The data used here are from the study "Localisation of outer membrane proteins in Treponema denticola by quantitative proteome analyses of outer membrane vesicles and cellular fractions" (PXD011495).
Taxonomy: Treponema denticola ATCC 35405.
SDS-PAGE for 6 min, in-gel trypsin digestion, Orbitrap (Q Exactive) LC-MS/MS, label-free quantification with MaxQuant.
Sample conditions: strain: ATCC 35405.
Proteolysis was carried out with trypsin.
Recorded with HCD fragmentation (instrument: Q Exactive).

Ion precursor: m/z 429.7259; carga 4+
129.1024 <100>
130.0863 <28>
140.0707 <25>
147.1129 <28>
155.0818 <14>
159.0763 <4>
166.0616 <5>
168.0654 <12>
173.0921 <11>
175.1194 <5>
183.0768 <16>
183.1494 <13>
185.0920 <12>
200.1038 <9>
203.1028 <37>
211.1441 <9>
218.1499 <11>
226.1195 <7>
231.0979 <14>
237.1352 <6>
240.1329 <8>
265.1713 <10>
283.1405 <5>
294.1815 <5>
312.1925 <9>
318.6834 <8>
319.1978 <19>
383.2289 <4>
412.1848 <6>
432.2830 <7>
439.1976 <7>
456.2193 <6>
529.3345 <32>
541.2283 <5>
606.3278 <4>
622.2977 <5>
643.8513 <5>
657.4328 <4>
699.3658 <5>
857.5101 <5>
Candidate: TEAQGDKEAEKPLTAK (99%)
Modified residues: none; Molecular formula: C72H122N20O28; Calculated mass: 1714.8737 Da; Mass error: +0.4 ppm; Bond coverage: 9 of 15; Stretches of unproven order: T1-E2, A3-Q4, G5-E8, A9-E10
Ion assignments:
m/z 129.1024: y1-H2O
m/z 130.0863: y1-NH3
m/z 147.1129: y1
m/z 155.0818: internal-TA-H2O
m/z 173.0921: internal-TA
m/z 183.1494: internal-PL-CO
m/z 200.1038: internal-AQ
m/z 203.1028: a2
m/z 211.1441: internal-PL
m/z 218.1499: y2
m/z 231.0979: b2
m/z 265.1713: y5^2
m/z 294.1815: internal-PLT-H2O
m/z 312.1925: internal-PLT
m/z 319.1978: y3
m/z 383.2289: internal-PLTA
m/z 412.1848: b4-H2O
m/z 432.2830: y4
m/z 529.3345: y5
m/z 643.8513: y12^2
m/z 657.4328: y6
m/z 699.3658: y13-NH3^2
m/z 857.5101: y8